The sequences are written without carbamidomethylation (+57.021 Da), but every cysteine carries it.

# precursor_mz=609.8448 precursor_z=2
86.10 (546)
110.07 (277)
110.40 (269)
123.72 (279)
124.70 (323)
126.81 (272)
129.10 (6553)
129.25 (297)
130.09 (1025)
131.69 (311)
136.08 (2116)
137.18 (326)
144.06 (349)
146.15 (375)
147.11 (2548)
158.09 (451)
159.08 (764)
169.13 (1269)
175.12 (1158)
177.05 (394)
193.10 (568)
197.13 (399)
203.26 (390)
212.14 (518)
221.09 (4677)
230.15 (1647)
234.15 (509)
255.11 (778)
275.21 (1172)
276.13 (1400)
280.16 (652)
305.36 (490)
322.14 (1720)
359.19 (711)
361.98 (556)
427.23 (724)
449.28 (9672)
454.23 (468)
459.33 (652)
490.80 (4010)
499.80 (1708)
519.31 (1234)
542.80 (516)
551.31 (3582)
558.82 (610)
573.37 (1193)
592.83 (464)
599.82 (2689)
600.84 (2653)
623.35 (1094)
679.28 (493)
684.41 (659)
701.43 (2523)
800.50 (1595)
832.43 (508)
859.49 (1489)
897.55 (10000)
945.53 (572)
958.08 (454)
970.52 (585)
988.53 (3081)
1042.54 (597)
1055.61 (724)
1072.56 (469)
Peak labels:
147.11,y1 +K
275.21,y2 +K
459.33,y4 +AL
573.37,y5 +N
701.43,y6 +Q
800.50,y7 +V
897.55,y8 +P
449.28,y8++
499.80,y9++ +T
1055.61,y10 +G
221.09,b2 +YG
322.14,b3 +T
129.10,y1-H2O
130.09,y1-NH3
684.41,y6-NH3
490.80,y9-H2O++
519.31,y10-H2O++
193.10,a2
600.84,parent-H2O++
159.08,GT internal
169.13,PV-CO internal
197.13,PV internal
427.23,QNAL internal
623.35,PVQNAL internal
86.10,immonium L/I
136.08,immonium Y
Possible peptides:
#1 YGTPVQNALKK, 99%
Modifications: none | Molecular formula: C55H91N15O16 | Precursor mass error: -1.5 ppm | Intensity explained: 68% | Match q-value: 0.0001 | Order not shown by the fragments: A8-L9

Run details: Taxon: Prevotella intermedia ATCC 25611 = DSM 20706. The sample: strain: ATCC 25611. Protease for the digest: trypsin. Instrument used: Orbitrap Fusion Lumos.